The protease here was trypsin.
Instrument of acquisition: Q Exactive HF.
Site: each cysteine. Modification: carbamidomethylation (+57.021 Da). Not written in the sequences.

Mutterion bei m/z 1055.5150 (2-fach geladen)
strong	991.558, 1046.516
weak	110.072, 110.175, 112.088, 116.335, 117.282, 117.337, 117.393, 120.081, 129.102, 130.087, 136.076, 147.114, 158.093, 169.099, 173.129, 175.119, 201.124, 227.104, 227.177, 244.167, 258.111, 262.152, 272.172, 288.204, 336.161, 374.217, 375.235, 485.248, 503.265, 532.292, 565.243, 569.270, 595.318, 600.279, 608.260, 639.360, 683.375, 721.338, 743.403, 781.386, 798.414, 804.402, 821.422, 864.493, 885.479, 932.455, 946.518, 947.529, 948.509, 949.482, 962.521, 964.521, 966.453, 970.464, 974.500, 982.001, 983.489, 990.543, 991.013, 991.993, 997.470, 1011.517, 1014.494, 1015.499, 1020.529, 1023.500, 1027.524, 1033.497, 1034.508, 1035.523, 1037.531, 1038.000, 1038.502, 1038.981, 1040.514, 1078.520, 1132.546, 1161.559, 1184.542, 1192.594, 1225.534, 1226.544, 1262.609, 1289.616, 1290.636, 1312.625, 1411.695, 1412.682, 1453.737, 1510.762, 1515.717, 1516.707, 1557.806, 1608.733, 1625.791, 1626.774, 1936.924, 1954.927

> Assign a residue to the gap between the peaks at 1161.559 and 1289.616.
Gap: 128.057 | Match: glutamine (Q) | Residue mass: 128.059

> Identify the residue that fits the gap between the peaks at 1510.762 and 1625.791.
Spacing 115.029 -> aspartate (D), residue mass 115.027.

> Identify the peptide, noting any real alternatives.
EQARDVVSFEQPEFSVSR [almost certain, 99%]

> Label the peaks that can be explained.
112.088 → immonium R-NH3
120.081 → immonium F
158.093 → y1-NH3
175.119 → y1
258.111 → b2
262.152 → y2
485.248 → b4
595.318 → y5
600.279 → b5
781.386 → b7-NH3
798.414 → b7
804.402 → y7-NH3
821.422 → y7
932.455 → y8-NH3
949.482 → y8
982.001 → y17-H2O^2
991.013 → y17^2
1014.494 → b9-H2O
1015.499 → b9-NH3
1046.516 → precursor-H2O^2
1078.520 → y9
1161.559 → b10
1289.616 → b11
1312.625 → y11
1411.695 → y12
1510.762 → y13
1515.717 → b13
1625.791 → y14

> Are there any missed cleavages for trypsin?
1, after R4.